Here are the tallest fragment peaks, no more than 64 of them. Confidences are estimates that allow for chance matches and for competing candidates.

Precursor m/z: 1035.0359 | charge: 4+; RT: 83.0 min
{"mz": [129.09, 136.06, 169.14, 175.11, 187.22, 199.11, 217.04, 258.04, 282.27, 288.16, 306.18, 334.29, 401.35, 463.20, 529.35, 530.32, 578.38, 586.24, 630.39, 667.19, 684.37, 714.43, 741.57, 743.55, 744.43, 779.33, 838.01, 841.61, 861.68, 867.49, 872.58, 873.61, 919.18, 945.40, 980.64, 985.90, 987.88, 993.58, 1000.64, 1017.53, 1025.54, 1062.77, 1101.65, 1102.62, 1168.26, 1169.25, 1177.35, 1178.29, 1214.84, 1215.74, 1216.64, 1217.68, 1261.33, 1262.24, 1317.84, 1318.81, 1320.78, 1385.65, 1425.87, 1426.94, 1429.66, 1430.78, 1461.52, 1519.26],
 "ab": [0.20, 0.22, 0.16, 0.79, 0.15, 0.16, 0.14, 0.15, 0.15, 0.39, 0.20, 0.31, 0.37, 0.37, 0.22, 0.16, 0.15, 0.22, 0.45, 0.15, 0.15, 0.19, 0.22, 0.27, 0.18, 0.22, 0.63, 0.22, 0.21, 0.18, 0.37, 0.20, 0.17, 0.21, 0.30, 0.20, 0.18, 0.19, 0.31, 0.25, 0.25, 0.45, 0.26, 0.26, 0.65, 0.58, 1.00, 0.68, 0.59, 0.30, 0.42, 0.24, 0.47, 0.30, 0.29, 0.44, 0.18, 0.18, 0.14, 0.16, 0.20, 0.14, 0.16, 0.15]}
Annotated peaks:
ion	m/z
y1	175.11
a2	187.22
y2	288.16
b3-H2O	334.29
y3	401.35
y4	529.35
y5	630.39
y6	743.55
y7	872.58
y7 iso1	873.61
y8	1000.64
b19-H2O^2+	1017.53
y9	1101.65
b22^2+	1177.35
y10	1216.64
y10 iso1	1217.68
b24^2+	1261.33
b25^2+	1317.84
b27^2+	1425.87
b28^2+	1461.52
Best match: TLHREPPAGDQEGTALHLQTSLPALSEADTQELTQILR (90%)
Modifications: none
Molecular formula: C177H290N52O62
Calculated mass: 4136.1138 Da
Precursor error: +0.2 ppm
Observed mass: 4136.114 Da
Stretches of unproven order: T1-L22, P23-A24, S26-E27

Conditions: The sample is from Homo sapiens. The sample: strain: HEK; material: cell lysate; extract: GFP-Trap immunoprecipitation, on-bead trypsin/LysC digest; time: 2 days after transfection. Proteins were proteolysed with trypsin. MS/MS on Orbitrap Fusion, fragmentation by HCD. MS2 resolution: low (0.5 m/z tolerance).